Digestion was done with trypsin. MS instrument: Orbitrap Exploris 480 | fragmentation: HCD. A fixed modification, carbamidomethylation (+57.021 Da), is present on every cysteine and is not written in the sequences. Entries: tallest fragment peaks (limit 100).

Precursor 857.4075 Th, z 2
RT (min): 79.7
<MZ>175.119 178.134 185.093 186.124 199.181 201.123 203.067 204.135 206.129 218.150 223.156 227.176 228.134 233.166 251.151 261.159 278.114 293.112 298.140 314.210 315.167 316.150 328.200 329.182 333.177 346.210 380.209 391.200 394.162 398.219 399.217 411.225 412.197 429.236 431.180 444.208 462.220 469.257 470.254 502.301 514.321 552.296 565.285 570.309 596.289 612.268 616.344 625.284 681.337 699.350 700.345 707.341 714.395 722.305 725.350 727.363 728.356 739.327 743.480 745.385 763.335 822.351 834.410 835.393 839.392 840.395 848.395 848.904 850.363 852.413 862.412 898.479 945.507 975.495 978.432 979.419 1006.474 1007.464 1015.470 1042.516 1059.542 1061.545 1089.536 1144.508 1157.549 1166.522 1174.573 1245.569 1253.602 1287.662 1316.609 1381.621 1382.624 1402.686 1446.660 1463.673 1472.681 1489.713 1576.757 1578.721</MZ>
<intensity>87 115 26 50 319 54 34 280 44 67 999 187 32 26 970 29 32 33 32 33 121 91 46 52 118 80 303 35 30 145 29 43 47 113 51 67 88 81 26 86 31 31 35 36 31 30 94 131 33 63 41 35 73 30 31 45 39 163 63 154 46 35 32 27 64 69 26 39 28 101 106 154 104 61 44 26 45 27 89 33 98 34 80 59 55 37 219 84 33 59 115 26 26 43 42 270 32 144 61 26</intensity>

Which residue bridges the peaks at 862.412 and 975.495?
Spacing 113.083 -> leucine or isoleucine (L/I), residue mass 113.084.

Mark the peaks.
186.124 → y2-H2O
204.135 → y2
223.156 → a2
228.134 → int. LN
233.166 → int. LF-CO
251.151 → b2
261.159 → int. LF
278.114 → int. NY
293.112 → int. EY
315.167 → y3-H2O
316.150 → y3-NH3
333.177 → y3
380.209 → b3-H2O
391.200 → int. YLN
394.162 → int. TEY
398.219 → b3
444.208 → y4-H2O
462.220 → y4
469.257 → b4
552.296 → b5-H2O
570.309 → b5
625.284 → y5
681.337 → b6-H2O
699.350 → b6
722.305 → y6-NH3
739.327 → y6
834.410 → a7
848.904 → prec-NH3^2
852.413 → y7
862.412 → b7
975.495 → b8
1015.470 → y8
1061.545 → a9
1089.536 → b9
1144.508 → y9
1245.569 → y10
1316.609 → y11
1463.673 → y12
1576.757 → y13

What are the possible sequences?
HLFATEYLNYEEGK (99%)